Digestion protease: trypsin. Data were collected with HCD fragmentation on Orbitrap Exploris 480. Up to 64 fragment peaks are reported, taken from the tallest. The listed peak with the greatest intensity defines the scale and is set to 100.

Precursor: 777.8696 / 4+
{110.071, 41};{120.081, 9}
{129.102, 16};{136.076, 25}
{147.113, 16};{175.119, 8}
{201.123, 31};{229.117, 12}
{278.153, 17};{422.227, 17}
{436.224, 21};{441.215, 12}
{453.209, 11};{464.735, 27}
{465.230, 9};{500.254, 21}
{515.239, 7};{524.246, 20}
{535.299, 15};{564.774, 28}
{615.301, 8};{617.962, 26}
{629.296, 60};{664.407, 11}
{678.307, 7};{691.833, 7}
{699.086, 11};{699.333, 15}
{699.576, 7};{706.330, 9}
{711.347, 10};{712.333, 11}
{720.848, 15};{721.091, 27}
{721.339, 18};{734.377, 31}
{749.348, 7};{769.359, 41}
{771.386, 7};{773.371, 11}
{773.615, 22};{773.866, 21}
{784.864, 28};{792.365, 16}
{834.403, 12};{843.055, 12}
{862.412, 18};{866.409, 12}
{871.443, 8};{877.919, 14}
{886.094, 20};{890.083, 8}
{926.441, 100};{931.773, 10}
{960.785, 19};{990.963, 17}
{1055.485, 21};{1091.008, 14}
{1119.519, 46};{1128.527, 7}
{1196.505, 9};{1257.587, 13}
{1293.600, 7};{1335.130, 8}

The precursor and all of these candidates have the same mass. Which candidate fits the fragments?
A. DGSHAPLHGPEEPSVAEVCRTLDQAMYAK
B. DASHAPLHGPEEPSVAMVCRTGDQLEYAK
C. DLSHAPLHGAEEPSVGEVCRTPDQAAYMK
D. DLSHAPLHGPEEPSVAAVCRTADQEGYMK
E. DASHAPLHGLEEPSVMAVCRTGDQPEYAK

It's C: DLSHAPLHGAEEPSVGEVCRTPDQAAYMK. b and y ions matched in the spectrum: 3 for A, 3 for B, 33 for C, 18 for D and 14 for E.

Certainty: 0.99
Peak assignments: 110.071 is imm(H), 129.102 is y1-H2O, 136.076 is imm(Y), 147.113 is y1, 201.123 is a2, 229.117 is b2, 278.153 is y2, 436.224 is b8^2+, 441.215 is y3, 453.209 is b4, 464.735 is b9^2+, 500.254 is b10^2+, 524.246 is b5, 564.774 is b11^2+, 617.962 is y17^3+, 629.296 is b12^2+, 691.833 is y12^2+, 699.086 is y26^4+, 699.333 is y26^4+ isotope, 711.347 is y6, 712.333 is b14-H2O^2+, 721.339 is b14^2+, 734.377 is b7, 773.371 is precursor-H2O^4+, 773.615 is precursor-NH3^4+, 773.866 is precursor-NH3^4+ isotope, 784.864 is y14^2+, 792.365 is y22^3+, 834.403 is y15^2+, 862.412 is y24^3+, 866.409 is b25^3+, 871.443 is b8, 877.919 is y16^2+, 886.094 is y25^3+, 890.083 is b26^3+, 926.441 is y17^2+, 931.773 is y26^3+, 960.785 is y27^3+, 990.963 is y18^2+, 1055.485 is y19^2+, 1091.008 is y20^2+, 1119.519 is y21^2+, 1257.587 is b12